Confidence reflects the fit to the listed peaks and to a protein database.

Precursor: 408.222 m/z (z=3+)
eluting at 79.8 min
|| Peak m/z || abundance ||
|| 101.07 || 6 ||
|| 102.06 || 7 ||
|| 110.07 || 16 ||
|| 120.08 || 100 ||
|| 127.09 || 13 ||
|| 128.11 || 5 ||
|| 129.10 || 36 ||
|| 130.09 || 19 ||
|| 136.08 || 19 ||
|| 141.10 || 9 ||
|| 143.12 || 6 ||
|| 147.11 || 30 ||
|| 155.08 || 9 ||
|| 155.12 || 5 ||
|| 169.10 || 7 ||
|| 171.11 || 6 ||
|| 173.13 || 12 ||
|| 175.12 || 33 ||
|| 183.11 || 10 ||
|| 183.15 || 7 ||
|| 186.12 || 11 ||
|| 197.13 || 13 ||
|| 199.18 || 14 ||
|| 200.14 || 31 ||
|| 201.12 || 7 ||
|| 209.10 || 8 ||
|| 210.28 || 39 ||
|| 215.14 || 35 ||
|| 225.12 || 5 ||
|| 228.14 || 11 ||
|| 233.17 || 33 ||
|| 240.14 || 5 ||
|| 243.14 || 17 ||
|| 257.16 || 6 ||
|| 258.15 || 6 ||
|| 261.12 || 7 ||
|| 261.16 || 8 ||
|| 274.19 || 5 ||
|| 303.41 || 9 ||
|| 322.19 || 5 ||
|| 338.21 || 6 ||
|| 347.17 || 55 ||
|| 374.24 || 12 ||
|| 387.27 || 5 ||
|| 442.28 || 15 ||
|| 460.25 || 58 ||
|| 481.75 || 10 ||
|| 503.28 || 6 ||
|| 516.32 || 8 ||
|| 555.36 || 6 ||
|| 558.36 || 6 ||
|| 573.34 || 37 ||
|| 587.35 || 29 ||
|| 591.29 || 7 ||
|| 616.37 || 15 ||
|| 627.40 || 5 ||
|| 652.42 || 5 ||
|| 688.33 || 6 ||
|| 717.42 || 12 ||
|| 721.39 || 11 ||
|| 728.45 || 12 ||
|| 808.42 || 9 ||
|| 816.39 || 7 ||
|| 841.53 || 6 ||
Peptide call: FIGPSPEVVQK with a sodium ion in place of a proton (+21.982 Da); the site is not settled, 75%
Annotation: 101.07 imm. Q, 120.08 imm. F, 129.10 y1-H2O, 130.09 y1-NH3, 147.11 y1, 233.17 a2, 257.16 y2-H2O, 258.15 y2-NH3, 261.16 b2, 374.24 y3, 481.75 y9++, 721.39 y6, 808.42 y7

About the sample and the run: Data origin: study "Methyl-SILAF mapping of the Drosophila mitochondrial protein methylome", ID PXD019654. Sample species: Drosophila melanogaster. The study maps mitochondrial protein methylation in Drosophila larvae using stable isotope labelling of amino acids in flies (methyl-SILAF) on holidic food. These runs appear to test whether folate species contribute methyl groups to proteins: larvae were fed heavy-labelled serine and total lysates were compared with a background run. Digested with trypsin. Precursors were fragmented using HCD.